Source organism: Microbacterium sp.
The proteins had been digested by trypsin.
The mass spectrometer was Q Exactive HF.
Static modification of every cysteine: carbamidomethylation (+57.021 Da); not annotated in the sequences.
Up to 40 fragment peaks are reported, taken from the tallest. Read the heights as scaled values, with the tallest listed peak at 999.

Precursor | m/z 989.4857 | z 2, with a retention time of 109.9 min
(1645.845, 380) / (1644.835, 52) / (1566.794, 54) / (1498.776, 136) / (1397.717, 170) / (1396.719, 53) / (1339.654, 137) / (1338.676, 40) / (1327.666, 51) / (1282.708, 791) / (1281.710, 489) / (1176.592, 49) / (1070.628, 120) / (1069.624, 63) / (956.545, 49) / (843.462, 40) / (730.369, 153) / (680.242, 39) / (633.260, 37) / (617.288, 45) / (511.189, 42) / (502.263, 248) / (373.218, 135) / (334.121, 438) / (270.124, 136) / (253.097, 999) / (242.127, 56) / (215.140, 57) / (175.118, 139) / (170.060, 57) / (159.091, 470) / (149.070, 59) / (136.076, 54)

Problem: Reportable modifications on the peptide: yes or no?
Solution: Yes (oxidation on M2).

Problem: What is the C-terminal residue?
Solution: The residue is arginine (R).

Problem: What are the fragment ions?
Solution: imm W (159.091); y1 (175.118); b2-CH4SO (270.124); b2 (334.121); y3 (373.218); y4 (502.263); y5 (617.288); y6 (730.369); y7 (843.462); y8 (956.545); y9 (1069.624); y11 (1281.710); y12 (1396.719); y14 (1644.835)

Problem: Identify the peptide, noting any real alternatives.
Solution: WM[Oxidation]FTDPDLLILDEPTR [confident]

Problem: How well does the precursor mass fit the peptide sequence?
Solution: From the calculated m/z, 989.4850, an error of +0.7 ppm follows.

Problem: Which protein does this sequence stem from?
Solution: Xylose ABC transporter ATP-binding protein (MLI01_25320, A0A4Y4BC41, Microbacterium maritypicum), residues 431 to 446 (other genes whose proteins hold it: 2).

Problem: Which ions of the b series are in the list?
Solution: b2.